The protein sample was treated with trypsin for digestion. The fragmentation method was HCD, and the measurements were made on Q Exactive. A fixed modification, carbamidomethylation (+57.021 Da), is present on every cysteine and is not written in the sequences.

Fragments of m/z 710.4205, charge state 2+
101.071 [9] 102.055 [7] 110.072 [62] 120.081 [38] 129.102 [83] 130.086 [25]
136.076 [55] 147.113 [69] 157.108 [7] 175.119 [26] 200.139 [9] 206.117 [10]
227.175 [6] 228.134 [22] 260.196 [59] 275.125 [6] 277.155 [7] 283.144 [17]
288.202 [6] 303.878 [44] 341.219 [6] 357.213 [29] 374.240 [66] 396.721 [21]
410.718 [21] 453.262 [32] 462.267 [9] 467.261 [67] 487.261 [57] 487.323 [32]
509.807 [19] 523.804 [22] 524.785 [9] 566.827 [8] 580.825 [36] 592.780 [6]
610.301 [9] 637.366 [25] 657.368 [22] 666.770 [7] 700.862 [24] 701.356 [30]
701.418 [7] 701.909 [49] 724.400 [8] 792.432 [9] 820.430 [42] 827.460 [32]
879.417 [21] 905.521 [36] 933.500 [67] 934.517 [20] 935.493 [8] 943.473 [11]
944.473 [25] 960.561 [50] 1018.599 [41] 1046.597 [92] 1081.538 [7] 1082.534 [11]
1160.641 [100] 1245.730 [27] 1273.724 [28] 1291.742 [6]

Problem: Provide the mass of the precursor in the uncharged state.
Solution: 1418.826 Da, i.e. (m/z − 1.00728) × 2.

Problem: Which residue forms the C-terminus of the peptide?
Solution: Lysine, symbol K.

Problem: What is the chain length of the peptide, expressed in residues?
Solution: 12 residues.

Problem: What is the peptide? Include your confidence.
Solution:
1) RKSDGIYIINLK [99%]

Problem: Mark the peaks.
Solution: 1160.641 is b10, 1046.597 is b9, 129.102 is y1-H2O, 147.113 is y1, 467.261 is b8++, 374.240 is y3, 260.196 is y2, 487.261 is b4, 136.076 is imm. Y, 701.909 is parent-NH3++, 820.430 is b7, 1018.599 is a9, 580.825 is b10++, 487.323 is y4, 357.213 is y3-NH3, 1273.724 is b11, 1245.730 is a11, 130.086 is y1-NH3, 637.366 is b11++, 657.368 is b6, 523.804 is b9++, 228.134 is int IN, 410.718 is b7++, 792.432 is a7, 200.139 is int IN-CO, 277.155 is int IY, 701.418 is parent-H2O++, 227.175 is int II, 341.219 is int IIN

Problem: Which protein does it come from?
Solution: Small ribosomal subunit protein uS2B (RPSA2, A0A8I5KQE6), residues 41 to 52; number of other genes with the same peptide: 1.